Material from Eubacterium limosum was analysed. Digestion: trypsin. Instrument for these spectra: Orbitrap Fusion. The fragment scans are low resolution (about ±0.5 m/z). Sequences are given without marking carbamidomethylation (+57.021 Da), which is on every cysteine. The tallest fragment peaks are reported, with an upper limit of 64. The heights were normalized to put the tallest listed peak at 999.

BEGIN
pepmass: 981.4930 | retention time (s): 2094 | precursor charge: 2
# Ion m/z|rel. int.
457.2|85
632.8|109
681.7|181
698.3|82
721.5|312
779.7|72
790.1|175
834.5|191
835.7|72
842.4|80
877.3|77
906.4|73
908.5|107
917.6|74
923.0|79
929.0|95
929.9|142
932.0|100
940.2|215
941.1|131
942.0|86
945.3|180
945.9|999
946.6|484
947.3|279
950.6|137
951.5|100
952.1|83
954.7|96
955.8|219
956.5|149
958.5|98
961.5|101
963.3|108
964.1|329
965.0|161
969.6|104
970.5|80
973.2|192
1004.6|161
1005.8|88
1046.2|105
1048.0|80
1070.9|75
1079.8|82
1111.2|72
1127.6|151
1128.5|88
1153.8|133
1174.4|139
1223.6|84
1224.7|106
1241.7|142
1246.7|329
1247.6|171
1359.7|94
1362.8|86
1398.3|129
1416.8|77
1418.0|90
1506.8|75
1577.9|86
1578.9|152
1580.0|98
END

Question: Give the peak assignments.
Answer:
457.2: y3
698.3: b7-H2O
721.5: y5
834.5: y6
835.7: y6 isotope
958.5: b9
1004.6: y8
1005.8: y8 isotope
1224.7: b12-NH3
1241.7: b12
1246.7: y10
1247.6: y10 isotope
1359.7: y11
1416.8: y12

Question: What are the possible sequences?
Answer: LSEESGINQGLITYYFK (0.99)